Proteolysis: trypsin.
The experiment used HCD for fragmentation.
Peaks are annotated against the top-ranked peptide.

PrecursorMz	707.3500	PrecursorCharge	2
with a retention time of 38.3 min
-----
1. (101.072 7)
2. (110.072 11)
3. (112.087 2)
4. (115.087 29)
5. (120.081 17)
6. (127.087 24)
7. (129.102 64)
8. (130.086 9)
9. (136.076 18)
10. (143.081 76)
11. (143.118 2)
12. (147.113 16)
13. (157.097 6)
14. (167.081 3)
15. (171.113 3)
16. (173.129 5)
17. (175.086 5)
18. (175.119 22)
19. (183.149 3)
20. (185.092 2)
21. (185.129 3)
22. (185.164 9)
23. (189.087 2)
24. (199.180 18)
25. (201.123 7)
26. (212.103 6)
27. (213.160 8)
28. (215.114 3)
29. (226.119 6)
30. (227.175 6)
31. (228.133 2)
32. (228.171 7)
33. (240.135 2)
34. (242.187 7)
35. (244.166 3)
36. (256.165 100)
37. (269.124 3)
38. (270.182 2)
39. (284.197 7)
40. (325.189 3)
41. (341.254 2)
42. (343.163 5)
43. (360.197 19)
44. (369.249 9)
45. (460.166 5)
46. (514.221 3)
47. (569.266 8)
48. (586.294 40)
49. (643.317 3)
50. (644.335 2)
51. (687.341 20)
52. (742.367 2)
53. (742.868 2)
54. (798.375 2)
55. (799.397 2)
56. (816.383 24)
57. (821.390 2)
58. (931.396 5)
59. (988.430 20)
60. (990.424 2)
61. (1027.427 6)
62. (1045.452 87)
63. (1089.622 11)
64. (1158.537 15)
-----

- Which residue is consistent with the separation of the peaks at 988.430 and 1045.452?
  Peak-to-peak difference 57.022; matches glycine (G), residue mass 57.021.

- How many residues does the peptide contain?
  Residues: 13.

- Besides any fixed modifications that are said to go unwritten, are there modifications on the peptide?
  Yes: carbamylation on the N-terminus.

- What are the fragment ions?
  101.072 → immonium Q
112.087 → immonium R-NH3
115.087 → a1
143.081 → b1
143.118 → int(IG-CO)
171.113 → int(IG)
175.119 → y1
199.180 → int(LI-CO)
227.175 → int(LI)
228.133 → int(IGG)
228.171 → a2
256.165 → b2
284.197 → int(LIG)
341.254 → a3
343.163 → int(IGGD)
360.197 → y3
369.249 → b3
514.221 → y10-H2O²⁺
569.266 → y5-NH3
586.294 → y5
687.341 → y6
798.375 → y7-H2O
816.383 → y7
988.430 → y9
1045.452 → y10
1158.537 → y11

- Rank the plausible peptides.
  (carb)-VLIGGDETPEGQR
P(correct): 0.99
Other possibilities: none